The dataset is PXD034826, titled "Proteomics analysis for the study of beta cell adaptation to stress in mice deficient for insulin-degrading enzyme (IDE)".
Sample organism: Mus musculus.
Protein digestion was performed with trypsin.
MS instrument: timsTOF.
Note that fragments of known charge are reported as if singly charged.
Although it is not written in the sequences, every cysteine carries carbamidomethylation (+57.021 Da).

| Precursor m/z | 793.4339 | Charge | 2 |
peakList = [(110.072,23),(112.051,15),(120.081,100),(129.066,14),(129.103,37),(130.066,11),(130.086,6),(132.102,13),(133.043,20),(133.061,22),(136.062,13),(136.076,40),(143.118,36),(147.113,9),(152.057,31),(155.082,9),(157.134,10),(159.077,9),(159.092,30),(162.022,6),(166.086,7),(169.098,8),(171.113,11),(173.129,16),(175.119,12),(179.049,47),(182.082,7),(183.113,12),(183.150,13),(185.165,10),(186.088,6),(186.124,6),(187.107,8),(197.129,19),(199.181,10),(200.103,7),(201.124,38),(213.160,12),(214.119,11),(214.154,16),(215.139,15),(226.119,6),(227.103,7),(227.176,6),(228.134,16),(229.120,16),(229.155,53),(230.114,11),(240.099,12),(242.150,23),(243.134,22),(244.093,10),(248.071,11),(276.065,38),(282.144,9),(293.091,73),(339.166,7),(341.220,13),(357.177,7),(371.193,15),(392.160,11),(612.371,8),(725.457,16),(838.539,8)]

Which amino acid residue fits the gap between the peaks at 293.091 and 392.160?
The interval measures 99.069 and matches valine (V), residue mass 99.068.

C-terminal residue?
C (cysteine).

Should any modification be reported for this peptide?
No modifications to list.

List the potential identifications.
QIVLTGILEQVVNC
Probability: 0.90
Not ruled out: IQVLTGILEQVVNC, probability 0.05

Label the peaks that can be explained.
179.05  y1
293.09  y2
392.16  y3
242.15  b2
341.22  b3
612.37  b6
725.46  b7
838.54  b8
276.07  y2-NH3
214.15  a2
339.17  EQV-H2O internal
357.18  EQV internal
371.19  LEQ internal
133.04  imm(C(cam))

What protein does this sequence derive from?
Vacuolar protein sorting-associated protein 35 (Vps35, Q9EQH3), residues 240 to 253.

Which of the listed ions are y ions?
y1, y2 and y3.